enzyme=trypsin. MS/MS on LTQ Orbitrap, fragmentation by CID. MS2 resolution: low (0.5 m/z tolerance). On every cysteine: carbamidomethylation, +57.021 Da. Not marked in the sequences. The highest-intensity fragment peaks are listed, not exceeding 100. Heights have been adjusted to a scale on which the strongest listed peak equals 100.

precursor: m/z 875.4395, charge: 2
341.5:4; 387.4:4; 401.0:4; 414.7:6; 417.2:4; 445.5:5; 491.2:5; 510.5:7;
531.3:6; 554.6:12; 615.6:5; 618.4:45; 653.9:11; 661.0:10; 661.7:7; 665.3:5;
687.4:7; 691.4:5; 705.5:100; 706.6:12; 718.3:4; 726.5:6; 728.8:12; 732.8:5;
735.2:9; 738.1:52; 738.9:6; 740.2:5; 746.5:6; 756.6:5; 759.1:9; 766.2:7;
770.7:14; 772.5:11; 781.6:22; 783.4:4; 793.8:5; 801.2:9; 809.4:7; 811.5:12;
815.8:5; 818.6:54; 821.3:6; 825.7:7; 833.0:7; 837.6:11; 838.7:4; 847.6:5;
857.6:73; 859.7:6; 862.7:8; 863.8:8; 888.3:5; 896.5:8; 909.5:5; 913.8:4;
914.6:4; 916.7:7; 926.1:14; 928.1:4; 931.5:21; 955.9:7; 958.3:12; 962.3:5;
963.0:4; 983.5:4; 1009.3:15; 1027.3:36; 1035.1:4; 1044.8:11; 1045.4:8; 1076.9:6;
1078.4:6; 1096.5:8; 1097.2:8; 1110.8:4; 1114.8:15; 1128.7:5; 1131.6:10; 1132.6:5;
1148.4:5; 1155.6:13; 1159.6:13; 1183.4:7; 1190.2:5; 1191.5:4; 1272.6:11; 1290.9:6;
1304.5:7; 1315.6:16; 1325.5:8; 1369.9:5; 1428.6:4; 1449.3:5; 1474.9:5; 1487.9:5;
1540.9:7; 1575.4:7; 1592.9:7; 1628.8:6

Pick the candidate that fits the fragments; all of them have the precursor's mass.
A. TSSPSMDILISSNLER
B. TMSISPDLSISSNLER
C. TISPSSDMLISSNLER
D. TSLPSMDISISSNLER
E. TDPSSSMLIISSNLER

A, which is TSSPSMDILISSNLER. Number of matched b and y ions: 15 for A, 11 for B, 9 for C, 10 for D and 12 for E.

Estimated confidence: very strong
Assigned peaks:
- y5, 618.4
- y6, 705.5
- y7, 818.6
- y8, 931.5
- y9, 1044.8
- y10, 1159.6
- y11, 1290.9
- y13, 1474.9
- y13++, 738.1
- y14++, 781.6
- y14-H2O++, 772.5
- b11-H2O, 1114.8